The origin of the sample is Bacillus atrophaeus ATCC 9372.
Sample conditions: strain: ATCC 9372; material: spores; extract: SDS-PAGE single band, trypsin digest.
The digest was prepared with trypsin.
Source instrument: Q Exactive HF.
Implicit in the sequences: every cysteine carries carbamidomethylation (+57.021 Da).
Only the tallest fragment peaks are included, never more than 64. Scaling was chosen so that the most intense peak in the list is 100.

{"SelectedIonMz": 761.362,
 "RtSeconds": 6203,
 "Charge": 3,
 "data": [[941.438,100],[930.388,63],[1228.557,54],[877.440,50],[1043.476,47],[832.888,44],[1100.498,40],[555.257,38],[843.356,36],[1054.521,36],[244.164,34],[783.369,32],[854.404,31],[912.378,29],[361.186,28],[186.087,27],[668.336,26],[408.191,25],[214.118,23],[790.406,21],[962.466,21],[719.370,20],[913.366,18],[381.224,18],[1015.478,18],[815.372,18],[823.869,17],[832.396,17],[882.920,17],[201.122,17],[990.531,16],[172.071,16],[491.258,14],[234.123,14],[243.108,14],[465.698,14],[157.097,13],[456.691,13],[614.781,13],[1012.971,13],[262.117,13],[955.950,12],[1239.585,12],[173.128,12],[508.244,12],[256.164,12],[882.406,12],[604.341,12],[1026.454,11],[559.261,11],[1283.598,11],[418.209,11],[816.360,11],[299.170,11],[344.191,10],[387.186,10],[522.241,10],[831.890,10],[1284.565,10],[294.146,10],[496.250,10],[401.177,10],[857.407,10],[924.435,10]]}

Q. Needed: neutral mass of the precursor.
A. 2281.064 Da [(m/z − 1.00728) × 3].

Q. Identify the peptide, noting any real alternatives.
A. NGAEDRAESIGQLSADIFNM[Oxidation]K [very strong]

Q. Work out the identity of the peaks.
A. 294.146 is y2; 408.191 is y3; 555.257 is y4; 668.336 is y5; 783.369 is y6; 854.404 is y7; 941.438 is y8; 1054.521 is y9; 172.071 is b2; 243.108 is b3; 843.356 is b8; 930.388 is b9; 465.698 is b9++; 1043.476 is b10; 522.241 is b10++; 1100.498 is b11; 1228.557 is b12; 614.781 is b12++; 344.191 is y3-CH4SO; 491.258 is y4-CH4SO; 604.341 is y5-CH4SO; 719.370 is y6-CH4SO; 790.406 is y7-CH4SO; 877.440 is y8-CH4SO; 912.378 is b9-H2O; 913.366 is b9-NH3; 456.691 is b9-H2O++; 1026.454 is b10-NH3; 1015.478 is a10; 173.128 is SI-CO internal; 186.087 is GQ internal; 201.122 is SI internal; 234.123 is FN-CO internal; 262.117 is FN internal; 299.170 is IGQ internal; 387.186 is ESIG internal; 401.177 is EDR internal

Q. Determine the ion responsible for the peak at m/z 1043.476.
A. m/z 1043.476 is due to b10, that is, the first 10 residues (NGAEDRAESI), charge 1+.

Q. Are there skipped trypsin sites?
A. Yes, 1: after R6.